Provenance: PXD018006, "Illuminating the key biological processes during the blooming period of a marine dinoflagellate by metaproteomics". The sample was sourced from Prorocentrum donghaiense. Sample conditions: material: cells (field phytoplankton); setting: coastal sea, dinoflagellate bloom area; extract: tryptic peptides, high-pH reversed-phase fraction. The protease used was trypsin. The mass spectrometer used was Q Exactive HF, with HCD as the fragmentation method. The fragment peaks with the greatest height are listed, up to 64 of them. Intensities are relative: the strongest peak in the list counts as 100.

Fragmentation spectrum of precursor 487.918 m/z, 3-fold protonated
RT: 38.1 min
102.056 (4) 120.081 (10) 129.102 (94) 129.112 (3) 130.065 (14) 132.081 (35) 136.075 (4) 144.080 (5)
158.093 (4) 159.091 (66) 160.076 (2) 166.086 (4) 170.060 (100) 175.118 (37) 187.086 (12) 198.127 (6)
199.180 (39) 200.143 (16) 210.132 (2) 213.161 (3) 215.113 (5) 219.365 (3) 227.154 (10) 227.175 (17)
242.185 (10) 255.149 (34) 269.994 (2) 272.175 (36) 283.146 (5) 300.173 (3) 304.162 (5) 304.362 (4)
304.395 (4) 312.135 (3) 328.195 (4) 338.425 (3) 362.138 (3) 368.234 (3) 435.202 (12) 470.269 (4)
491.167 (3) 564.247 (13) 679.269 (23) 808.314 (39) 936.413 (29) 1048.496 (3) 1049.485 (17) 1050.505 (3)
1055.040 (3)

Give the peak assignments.
mz,ion
175.118,y1 +R
304.162,y2 +E
435.202,y3 +M
564.247,y4 +E
679.269,y5 +D
808.314,y6 +E
936.413,y7 +K
1049.485,y8 +L
300.173,b2 +WL
158.093,y1-NH3
272.175,a2
102.056,imm E
129.112,imm R
159.091,imm W

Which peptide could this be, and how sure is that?
1. WLLLKEDEMER - very strong